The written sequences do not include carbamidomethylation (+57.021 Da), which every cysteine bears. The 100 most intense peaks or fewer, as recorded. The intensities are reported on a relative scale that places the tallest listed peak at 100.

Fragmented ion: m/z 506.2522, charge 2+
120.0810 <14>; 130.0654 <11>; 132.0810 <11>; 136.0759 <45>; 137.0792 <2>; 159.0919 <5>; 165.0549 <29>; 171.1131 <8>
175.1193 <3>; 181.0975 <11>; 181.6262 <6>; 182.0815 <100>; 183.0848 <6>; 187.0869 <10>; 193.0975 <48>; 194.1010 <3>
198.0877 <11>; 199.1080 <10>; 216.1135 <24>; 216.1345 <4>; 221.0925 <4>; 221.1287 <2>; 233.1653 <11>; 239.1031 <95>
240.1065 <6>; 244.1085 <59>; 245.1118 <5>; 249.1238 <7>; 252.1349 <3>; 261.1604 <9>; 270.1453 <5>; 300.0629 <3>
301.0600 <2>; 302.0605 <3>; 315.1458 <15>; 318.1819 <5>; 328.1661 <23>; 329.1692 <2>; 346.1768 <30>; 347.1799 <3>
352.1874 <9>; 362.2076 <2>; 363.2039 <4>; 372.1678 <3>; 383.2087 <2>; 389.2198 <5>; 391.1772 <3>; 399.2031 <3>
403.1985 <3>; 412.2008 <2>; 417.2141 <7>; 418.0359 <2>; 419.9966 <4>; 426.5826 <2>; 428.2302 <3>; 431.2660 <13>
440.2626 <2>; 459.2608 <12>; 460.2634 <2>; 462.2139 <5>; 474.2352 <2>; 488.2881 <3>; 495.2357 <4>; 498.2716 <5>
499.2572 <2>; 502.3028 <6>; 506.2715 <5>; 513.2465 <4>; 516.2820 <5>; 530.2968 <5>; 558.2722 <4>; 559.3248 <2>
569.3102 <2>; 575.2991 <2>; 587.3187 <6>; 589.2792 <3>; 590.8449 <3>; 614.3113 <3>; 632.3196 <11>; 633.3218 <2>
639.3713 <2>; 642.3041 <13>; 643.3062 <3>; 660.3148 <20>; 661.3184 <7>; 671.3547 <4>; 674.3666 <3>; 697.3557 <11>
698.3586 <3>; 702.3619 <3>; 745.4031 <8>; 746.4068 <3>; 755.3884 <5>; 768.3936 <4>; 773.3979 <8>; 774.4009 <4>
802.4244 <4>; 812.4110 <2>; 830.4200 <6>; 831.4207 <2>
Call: GWAPTFIGY, probability 0.99
Calculated monoisotopic mass: 1010.4862 Da
Error: +3.6 ppm
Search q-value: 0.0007
Observed mass: 1010.490 Da
Order taken from the database: G1-W2
Fragment matches:
y1	182.08
y2	239.10
b2	244.11
imm Y	136.08
internal-PTF	346.18
a2	216.11
internal-PTF-H2O	328.17
b6	660.31
b3	315.15
imm F	120.08
b6-H2O	642.30
internal-PTFI	459.26
y6	697.36
internal-FI-CO	233.17
internal-PT-H2O	181.10
a6	632.32
internal-PT	199.11
internal-FI	261.16
y3	352.19
b7	773.40
internal-IG	171.11
a7	745.40
internal-TF	249.12
internal-APTF	417.21
b6 M+1	661.32
y2 M+1	240.11
y1 M+1	183.08
b8	830.42
imm W	159.09
internal-FIG	318.18
b2 M+1	245.11
internal-PTFIG	516.28
b7-H2O	755.39
internal-APT	270.15
y7	768.39
b5-H2O	495.24
b7 M+1	774.40
a8	802.42
b5	513.25
y2-H2O	221.09
internal-PTF M+1	347.18
b6-H2O M+1	643.31
internal-APT-H2O	252.13
y6 M+1	698.36
a7 M+1	746.41
b8-H2O	812.41
a6 M+1	633.32
y4	499.26
internal-PTF-H2O M+1	329.17
imm Y M+1	137.08
b4	412.20
internal-PTFI M+1	460.26
b8 M+1	831.42
internal-TFI	362.21
internal-TF-CO	221.13

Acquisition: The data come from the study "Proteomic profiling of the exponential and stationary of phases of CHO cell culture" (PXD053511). The specimen is from Cricetulus griseus. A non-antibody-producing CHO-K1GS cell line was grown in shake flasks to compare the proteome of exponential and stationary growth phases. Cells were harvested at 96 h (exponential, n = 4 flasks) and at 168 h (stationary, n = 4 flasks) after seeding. Sample details: strain: CHO-K1GS (non-antibody producing); material: cell pellet; medium: CD FortiCHO with 4 mM L-glutamine; treatment: cycloheximide before harvest; dose: 100 µg/ml for 5 min; time: 96 h (exponential phase). Peptides were produced with trypsin as the protease. Spectra from Orbitrap Eclipse, fragmentation method HCD.